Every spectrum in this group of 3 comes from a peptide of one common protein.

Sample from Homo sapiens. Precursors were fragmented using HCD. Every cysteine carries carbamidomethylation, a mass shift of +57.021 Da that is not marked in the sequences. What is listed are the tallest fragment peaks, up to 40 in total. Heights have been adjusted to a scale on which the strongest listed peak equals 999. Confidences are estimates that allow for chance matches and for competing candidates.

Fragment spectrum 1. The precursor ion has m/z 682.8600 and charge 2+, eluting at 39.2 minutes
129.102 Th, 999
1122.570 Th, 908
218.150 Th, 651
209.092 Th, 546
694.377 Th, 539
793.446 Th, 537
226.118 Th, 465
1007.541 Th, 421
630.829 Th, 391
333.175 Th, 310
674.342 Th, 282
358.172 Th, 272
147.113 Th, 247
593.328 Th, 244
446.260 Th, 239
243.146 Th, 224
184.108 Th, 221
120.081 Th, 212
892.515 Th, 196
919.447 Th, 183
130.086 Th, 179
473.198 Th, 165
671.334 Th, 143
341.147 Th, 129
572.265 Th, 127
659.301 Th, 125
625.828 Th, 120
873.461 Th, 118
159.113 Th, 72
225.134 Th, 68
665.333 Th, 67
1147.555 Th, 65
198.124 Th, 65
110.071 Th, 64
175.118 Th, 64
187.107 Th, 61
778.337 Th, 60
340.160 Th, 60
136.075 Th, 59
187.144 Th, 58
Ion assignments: 147.113 y1 +K | 218.150 y2 +A | 333.175 y3 +D | 446.260 y4 +I | 593.328 y5 +F | 694.377 y6 +T | 793.446 y7 +V | 892.515 y8 +V | 1007.541 y9 +D | 1122.570 y10 +D | 625.828 y11++ +K | 243.146 b2 +NK | 358.172 b3 +D | 473.198 b4 +D | 572.265 b5 +V | 671.334 b6 +V | 919.447 b8 +TF | 1147.555 b10 +ID | 129.102 y1-H2O | 130.086 y1-NH3 | 225.134 b2-H2O | 226.118 b2-NH3 | 340.160 b3-H2O | 341.147 b3-NH3 | 674.342 prec-NH3++ | 120.081 imm F
Candidate sequences:
1. NKDDVVTFIDAK (confidence 90%)

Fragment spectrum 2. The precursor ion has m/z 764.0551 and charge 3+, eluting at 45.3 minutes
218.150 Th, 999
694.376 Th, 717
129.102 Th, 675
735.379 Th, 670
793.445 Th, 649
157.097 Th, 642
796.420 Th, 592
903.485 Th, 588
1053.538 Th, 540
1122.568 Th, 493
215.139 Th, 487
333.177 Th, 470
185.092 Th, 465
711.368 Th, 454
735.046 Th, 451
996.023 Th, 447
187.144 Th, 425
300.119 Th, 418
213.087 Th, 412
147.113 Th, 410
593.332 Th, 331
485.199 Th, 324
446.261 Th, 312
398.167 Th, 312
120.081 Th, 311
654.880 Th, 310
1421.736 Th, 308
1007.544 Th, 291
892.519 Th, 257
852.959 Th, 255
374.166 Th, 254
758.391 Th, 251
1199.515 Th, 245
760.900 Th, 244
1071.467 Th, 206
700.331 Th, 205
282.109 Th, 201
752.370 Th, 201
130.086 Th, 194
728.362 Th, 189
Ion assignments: 147.113 y1 +K | 218.150 y2 +A | 333.177 y3 +D | 446.261 y4 +I | 593.332 y5 +F | 694.376 y6 +T | 793.445 y7 +V | 892.519 y8 +V | 1007.544 y9 +D | 1122.568 y10 +D | 1421.736 y13 +GNK | 711.368 y13++ | 760.900 y14++ +V | 796.420 y15++ +A | 852.959 y16++ +I | 903.485 y17++ +T | 996.023 y19++ +GQ | 1053.538 y20++ +D | 735.046 y21+++ +P | 185.092 b2 +SP | 300.119 b3 +D | 485.199 b5 +GQ | 129.102 y1-H2O | 130.086 y1-NH3 | 282.109 b3-H2O | 157.097 a2 | 187.144 TI-CO internal | 213.087 PD internal | 215.139 TI internal | 398.167 PDGQ internal | 120.081 imm F | 735.379 y21+++ iso1
Candidate sequences:
1. SPDGQTIAVGNKDDVVTFIDAK (confidence 99%)

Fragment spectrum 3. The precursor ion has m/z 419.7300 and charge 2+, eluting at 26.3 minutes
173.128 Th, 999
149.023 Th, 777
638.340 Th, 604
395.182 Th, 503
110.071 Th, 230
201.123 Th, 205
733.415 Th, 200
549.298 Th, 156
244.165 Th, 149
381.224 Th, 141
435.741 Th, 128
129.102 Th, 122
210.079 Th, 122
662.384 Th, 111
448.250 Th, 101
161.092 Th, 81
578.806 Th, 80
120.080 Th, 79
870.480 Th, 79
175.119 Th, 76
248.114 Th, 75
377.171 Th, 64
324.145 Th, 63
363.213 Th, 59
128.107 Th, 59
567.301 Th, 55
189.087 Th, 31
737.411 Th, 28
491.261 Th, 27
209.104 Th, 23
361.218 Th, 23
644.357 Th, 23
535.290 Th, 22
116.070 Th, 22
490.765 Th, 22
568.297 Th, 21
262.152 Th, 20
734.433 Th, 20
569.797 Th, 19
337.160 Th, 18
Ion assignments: 244.165 y2 +PK | 381.224 y3 +H | 567.301 y4 +W | 638.340 y5 +A | 737.411 y6 +V | 201.123 b2 +TV | 129.102 y1-H2O | 363.213 y3-H2O | 173.128 a2 | 324.145 WH internal | 395.182 AWH internal | 110.071 imm H
Candidate sequences:
1. TVAWHPK (confidence 99%)
Probably mixed in: TSAQHALTSVSR (3+), giving 175.119 y1 | 189.087 b2 | 262.152 y2 | 361.218 y3 | 448.250 y4 | 549.298 y5 | 662.384 y6 | 733.415 y7 | 870.480 y8

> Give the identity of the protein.
THO complex subunit 3 (THOC3, Q96J01).

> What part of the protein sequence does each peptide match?
SPDGQTIAVGNKDDVVTFIDAK (150-171), NKDDVVTFIDAK (160-171), TVAWHPK (312-318).

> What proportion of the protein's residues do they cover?
The protein has 351 residues and they cover 29 of them (8%).